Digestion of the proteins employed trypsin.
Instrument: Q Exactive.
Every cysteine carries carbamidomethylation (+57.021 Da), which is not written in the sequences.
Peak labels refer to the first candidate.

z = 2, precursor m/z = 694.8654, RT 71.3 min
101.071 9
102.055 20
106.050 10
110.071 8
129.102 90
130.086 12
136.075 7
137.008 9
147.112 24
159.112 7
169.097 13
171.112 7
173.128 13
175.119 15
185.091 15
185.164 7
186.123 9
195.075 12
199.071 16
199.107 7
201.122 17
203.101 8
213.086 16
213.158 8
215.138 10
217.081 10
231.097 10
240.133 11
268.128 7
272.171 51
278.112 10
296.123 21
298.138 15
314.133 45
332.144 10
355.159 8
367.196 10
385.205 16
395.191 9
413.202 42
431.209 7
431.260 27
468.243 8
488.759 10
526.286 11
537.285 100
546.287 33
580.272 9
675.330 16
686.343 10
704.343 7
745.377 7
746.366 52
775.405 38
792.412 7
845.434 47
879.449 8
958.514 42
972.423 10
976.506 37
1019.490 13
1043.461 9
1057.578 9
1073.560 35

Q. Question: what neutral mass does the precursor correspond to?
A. 1387.716 Da, calculated as (m/z − 1.00728) × 2.

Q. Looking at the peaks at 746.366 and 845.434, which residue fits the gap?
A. Measured gap 99.068 versus residue mass 99.068: a match to valine (V).

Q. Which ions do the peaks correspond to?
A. 102.055 [a1], 129.102 [y1-H2O], 130.086 [y1-NH3], 147.112 [y1], 203.101 [a2], 213.086 [b2-H2O], 231.097 [b2], 314.133 [b3-H2O], 332.144 [b3], 413.202 [b4-H2O], 431.209 [b4], 431.260 [y4], 526.286 [b5-H2O], 546.287 [y5], 675.330 [y6], 746.366 [y7], 845.434 [y8], 958.514 [y9], 1057.578 [y10]

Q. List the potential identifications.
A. ETTVLVAQ[+0.9840]DGNIK 0.99

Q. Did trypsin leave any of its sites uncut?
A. No.

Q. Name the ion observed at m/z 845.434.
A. m/z: 845.434 | Ion: y8 | Description: the last 8 residues (VAQDGNIK), charge 1+

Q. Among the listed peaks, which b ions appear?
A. b2, b3 and b4.